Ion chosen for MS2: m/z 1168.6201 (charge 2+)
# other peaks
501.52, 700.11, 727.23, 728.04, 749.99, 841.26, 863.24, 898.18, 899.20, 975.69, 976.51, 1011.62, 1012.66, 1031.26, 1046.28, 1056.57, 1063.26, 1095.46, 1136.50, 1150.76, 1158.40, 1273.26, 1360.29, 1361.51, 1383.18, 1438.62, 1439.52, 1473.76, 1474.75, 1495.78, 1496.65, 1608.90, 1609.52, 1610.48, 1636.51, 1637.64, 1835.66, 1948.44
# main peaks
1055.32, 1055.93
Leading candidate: LLPGGYVYLSDM(ox)LGNPEILQK
Match probability: 0.99
Not ruled out: none found
Modified residues: oxidation on M12
Mass error: +5.3 ppm
Matched intensity: 73%
Source protein: Purine operon repressor PurR (C8U37_10353, A0A2T5IPD0)
Residues: 97-117
Organism: Trichococcus patagoniensis
Observed mass: 2335.226 Da
Peak annotations:
700.11 b7
727.23 y6
728.04 y6 isotope
841.26 y7
863.24 b8
898.18 y8
899.20 y8 isotope
976.51 b9
1011.62 y9
1012.66 y9 isotope
1055.32 y19 2+
1063.26 b10
1158.40 y10
1273.26 y11
1360.29 y12
1438.62 b13
1439.52 b13 isotope
1473.76 y13
1474.75 y13 isotope
1495.78 b14
1496.65 b14 isotope
1609.52 b15
1610.48 b15 isotope
1636.51 y14
1637.64 y14 isotope
1835.66 b17

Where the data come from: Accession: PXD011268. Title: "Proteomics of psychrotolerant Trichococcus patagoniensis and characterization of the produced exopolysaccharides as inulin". Species sampled: Trichococcus patagoniensis. The study examines cold adaptation in the psychrotolerant bacterium Trichococcus patagoniensis, which grows best at 30 °C but can grow below 0 °C and produces exopolysaccharide in the cold. Proteomes of cells grown at 0 °C and 30 °C were compared in quadruplicate cultures. Each sample was split into 4 gel slices, and the exopolysaccharide was characterised. The sample: strain: DSM 18806T; material: cells; treatment: growth at 30 °C; extract: French press lysate, in-gel tryptic digest; fraction: gel slice c. Digestion: trypsin. Instrument: LTQ Orbitrap, CID. Fragment masses are of low resolution, good to about 0.5 m/z.